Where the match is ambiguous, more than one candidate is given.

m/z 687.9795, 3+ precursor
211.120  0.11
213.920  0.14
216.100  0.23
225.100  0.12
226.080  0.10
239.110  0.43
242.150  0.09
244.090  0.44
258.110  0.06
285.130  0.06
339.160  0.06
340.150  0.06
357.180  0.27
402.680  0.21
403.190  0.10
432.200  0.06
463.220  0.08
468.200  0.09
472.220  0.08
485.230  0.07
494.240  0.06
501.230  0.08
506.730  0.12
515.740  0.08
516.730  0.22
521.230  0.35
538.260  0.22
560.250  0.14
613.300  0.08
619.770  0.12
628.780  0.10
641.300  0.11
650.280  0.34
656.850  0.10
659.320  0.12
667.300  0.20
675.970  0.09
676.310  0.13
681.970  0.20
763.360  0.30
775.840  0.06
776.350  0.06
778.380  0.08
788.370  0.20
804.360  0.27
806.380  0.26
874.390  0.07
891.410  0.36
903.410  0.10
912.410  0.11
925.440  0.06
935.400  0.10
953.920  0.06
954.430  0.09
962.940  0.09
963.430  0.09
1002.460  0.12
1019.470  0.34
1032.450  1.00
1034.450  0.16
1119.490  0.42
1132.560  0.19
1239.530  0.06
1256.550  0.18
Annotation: [(538.26, "y4"), (667.30, "y5"), (804.36, "y6"), (402.68, "y6²⁺"), (935.40, "y7"), (468.20, "y7²⁺"), (1032.45, "y8"), (516.73, "y8²⁺"), (1119.49, "y9"), (560.25, "y9²⁺"), (1256.55, "y10"), (628.78, "y10²⁺"), (775.84, "y12²⁺"), (912.41, "y15²⁺"), (962.94, "y16²⁺"), (239.11, "b2"), (659.32, "b6"), (806.38, "b7"), (472.22, "b8²⁺"), (515.74, "b9²⁺"), (521.23, "y4-NH3"), (650.28, "y5-NH3"), (1239.53, "y10-NH3"), (619.77, "y10-H2O²⁺"), (903.41, "y15-H2O²⁺"), (953.92, "y16-H2O²⁺"), (954.43, "y16-NH3²⁺"), (494.24, "b5-H2O"), (641.30, "b6-H2O"), (788.37, "b7-H2O"), (925.44, "b8-H2O"), (463.22, "b8-H2O²⁺"), (506.73, "b9-H2O²⁺"), (211.12, "a2"), (778.38, "a7"), (681.97, "prec-H2O³⁺"), (432.20, "internal-FFH")]
Top hit: HTSSVFFHSPMHEYAER
ID confidence: very strong, 99%
Mass error: +0.2 ppm | Share of listed intensity explained: 62% | Cleavages seen: 11 of 16 | Taxon: Rattus norvegicus | Observed mass: 2060.917 Da

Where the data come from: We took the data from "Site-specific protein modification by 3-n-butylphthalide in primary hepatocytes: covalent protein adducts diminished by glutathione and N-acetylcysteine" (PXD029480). Taxon: Rattus norvegicus. The proteins were cleaved with trypsin. Note that the instrument was Q Exactive HF-X.